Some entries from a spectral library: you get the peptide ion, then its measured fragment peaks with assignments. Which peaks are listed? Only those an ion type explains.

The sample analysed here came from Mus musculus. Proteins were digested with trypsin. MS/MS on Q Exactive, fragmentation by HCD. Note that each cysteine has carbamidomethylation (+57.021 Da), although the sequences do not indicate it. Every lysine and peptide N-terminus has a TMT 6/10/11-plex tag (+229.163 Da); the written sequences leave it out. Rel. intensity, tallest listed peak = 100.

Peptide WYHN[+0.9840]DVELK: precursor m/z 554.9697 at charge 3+
110.072 100 immonium H
136.076 3 immonium Y
187.108 6 int. DV-CO
201.124 4 int. VE-CO
203.067 5 int. N[+0.9840]D-CO
215.103 3 int. DV
229.119 3 int. VE
230.170 59 intact tag
231.061 8 int. N[+0.9840]D
253.093 9 int. HN[+0.9840]
301.130 4 int. YH
358.690 18 b3++
359.250 2 y1-NH3
368.120 6 int. HN[+0.9840]D
376.276 60 y1
388.255 13 a1
416.205 14 b4++
416.250 51 b1
464.712 16 b5-H2O++
473.717 42 b5++
489.360 52 y2
551.319 20 a2
579.313 72 b2
600.392 11 y3-H2O
618.403 28 y3
688.377 6 a3
716.372 11 b3
717.472 13 y4
831.399 2 b4
832.498 8 y5
946.424 3 b5
947.525 4 y6
Estimated probability: 0.99

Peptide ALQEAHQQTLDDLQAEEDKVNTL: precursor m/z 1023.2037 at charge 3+
101.071 9 immonium Q
110.072 74 immonium H
209.103 5 int. AH
215.139 5 y2-H2O
230.170 66 intact tag
257.124 7 int. QQ
266.125 13 int. HQ
273.212 11 a1
301.207 28 b1
344.145 7 int. LDD
386.297 6 a2
414.292 25 b2
440.248 31 b6++
504.277 63 b7++
542.351 40 b3
559.797 6 b8-NH3++
568.307 39 b8++
609.825 43 b9-H2O++
610.326 44 b9-H2O++ isotope
618.830 15 b9++
643.399 14 a4
666.368 7 b10-H2O++
671.393 90 b4
675.373 6 b10++
675.874 6 b10++ isotope
714.436 11 a5
724.377 6 b11-NH3++
732.886 12 b11++
742.430 100 b5
781.395 6 b12-H2O++
781.888 12 b12-NH3++
782.389 14 b12-NH3++ isotope
790.399 33 b12++
803.519 18 y5
846.942 6 b13++
851.494 18 a6
879.489 37 b6
918.547 8 y6
1007.548 13 b7
1047.591 6 y7
1048.595 6 y7 isotope
1176.631 7 y8
1247.667 12 y9
Estimated probability: 0.99

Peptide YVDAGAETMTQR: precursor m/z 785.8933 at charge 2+
101.072 4 immonium Q
102.055 2 immonium E
104.053 4 immonium M
112.087 3 immonium R-NH3
136.076 5 immonium Y
157.109 2 y1-H2O
158.093 9 y1-NH3
175.119 33 y1
212.103 3 int. TQ-H2O
230.114 6 int. TQ
230.171 100 intact tag
286.152 7 y2-NH3
303.179 3 y2
365.239 26 a1
387.199 5 y3-NH3
393.234 47 b1
404.226 3 y3
464.308 9 a2
492.303 13 b2
535.267 4 y4
607.330 52 b3
636.314 13 y5
678.367 9 b4
735.388 14 b5
806.425 13 b6
893.417 6 y8
907.473 2 a7
935.469 10 b7
946.440 3 y9-H2O
964.453 39 y9
1018.507 5 b8-H2O
1036.520 6 b8
1079.476 8 y10
1178.543 4 y11
1179.553 5 y11 isotope
Estimated probability: 0.99

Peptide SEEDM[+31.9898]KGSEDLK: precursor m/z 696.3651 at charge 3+
102.056 5 immonium E
230.170 100 intact tag
317.202 8 b1
376.276 33 y1
418.250 6 a2
446.245 13 b2
489.360 49 y2
547.294 3 a3
575.289 8 b3
604.386 5 y3
605.806 2 b6++
634.317 4 b7++
690.313 28 b4
699.388 14 y8++
742.352 3 b9++
799.867 24 b10++
877.486 6 y6
Estimated probability: 0.90